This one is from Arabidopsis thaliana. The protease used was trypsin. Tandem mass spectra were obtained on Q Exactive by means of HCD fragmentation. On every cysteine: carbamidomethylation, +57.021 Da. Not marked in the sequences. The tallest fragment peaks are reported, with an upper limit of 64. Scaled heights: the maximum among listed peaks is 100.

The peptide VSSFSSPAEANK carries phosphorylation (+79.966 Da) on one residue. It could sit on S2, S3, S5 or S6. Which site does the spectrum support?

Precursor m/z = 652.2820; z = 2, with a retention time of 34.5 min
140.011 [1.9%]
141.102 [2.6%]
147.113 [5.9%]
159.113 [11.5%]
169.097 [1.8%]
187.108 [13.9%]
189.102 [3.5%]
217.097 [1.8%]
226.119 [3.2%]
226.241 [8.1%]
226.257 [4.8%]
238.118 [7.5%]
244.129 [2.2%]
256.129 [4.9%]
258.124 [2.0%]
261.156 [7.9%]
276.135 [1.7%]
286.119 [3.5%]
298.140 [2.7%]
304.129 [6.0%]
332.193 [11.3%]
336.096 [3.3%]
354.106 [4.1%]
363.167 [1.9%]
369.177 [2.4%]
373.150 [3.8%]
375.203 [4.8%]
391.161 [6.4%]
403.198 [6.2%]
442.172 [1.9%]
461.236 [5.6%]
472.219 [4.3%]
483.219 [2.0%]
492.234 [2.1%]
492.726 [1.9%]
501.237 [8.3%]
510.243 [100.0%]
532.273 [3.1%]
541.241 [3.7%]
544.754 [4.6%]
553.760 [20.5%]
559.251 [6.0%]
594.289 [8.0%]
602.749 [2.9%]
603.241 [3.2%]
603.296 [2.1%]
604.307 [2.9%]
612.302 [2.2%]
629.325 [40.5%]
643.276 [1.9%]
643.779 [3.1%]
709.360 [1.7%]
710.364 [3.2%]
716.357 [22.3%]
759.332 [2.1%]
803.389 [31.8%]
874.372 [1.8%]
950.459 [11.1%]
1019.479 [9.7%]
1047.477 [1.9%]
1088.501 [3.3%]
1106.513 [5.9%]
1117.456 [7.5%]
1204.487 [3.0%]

The modified residue is S3: VSS(ph)FSSPAEANK. A fit to b2 at 187.108 and y10 at 1117.456 is obtained with S3 and not with S2. S3 accounts for b3 at 354.106, y8 at 803.389 and y9 at 950.459, which S5 cannot do. A fit to y7 at 716.357, y8 at 803.389 and y9 at 950.459 is obtained with S3 and not with S6.

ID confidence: 99%
Explained peaks: 147.113 = y1, 159.113 = a2, 169.097 = b2-H2O, 187.108 = b2, 244.129 = y2-NH3, 256.129 = b3-H3PO4, 261.156 = y2, 298.140 = PAE internal, 332.193 = y3, 336.096 = b3-H2O, 354.106 = b3, 369.177 = PAEA internal, 403.198 = b4-H3PO4, 461.236 = y4, 483.219 = PAEAN internal, 510.243 = y10-H3PO4²⁺, 532.273 = y5, 553.760 = y11-H3PO4²⁺, 602.749 = y11²⁺, 603.296 = precursor-H3PO4²⁺, 612.302 = y6-NH3, 629.325 = y6, 643.276 = precursor-H2O²⁺, 716.357 = y7, 803.389 = y8, 950.459 = y9, 1019.479 = y10-H3PO4, 1106.513 = y11-H3PO4, 1117.456 = y10, 1204.487 = y11